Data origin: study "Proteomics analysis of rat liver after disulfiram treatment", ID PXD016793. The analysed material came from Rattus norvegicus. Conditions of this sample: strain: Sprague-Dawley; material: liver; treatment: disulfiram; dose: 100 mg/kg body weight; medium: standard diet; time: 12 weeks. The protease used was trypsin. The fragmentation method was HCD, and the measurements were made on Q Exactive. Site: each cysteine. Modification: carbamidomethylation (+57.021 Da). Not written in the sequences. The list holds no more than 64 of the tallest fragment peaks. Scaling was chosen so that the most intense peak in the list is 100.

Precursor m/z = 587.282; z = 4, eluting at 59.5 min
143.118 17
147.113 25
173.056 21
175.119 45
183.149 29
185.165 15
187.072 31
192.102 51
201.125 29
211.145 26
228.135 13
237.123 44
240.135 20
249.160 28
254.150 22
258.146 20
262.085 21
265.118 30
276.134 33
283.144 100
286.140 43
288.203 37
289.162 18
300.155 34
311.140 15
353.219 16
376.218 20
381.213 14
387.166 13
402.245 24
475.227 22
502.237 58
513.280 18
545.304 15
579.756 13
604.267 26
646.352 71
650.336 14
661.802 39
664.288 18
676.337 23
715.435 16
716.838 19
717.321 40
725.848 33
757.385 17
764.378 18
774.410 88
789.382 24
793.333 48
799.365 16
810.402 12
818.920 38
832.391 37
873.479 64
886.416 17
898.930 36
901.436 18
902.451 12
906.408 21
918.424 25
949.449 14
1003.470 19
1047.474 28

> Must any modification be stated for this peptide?
No modification to report.

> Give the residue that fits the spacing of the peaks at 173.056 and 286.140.
The step is 113.084; leucine or isoleucine (L/I) has residue mass 113.084 and matches it.

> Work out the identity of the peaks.
147.11 [y1], 376.22 [y3], 513.28 [y4], 650.34 [y5], 764.38 [y6], 901.44 [y7], 676.34 [y11^2], 818.92 [y14^2], 898.93 [y15^2], 949.45 [y16^2], 173.06 [b2], 286.14 [b3], 810.40 [y14-NH3^2], 258.15 [a3]

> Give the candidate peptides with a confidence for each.
GDIYTCSVVHEALHNHHTQK
Confidence in the match: firm
Looks chimeric with: YFQFQEEGKEGENR (3+, m/z 587.60): 175.12 [y1], 289.16 [y2], 311.14 [b2], 475.23 [y4], 604.27 [y5], 789.38 [y7], 918.42 [y8], 1047.47 [y9]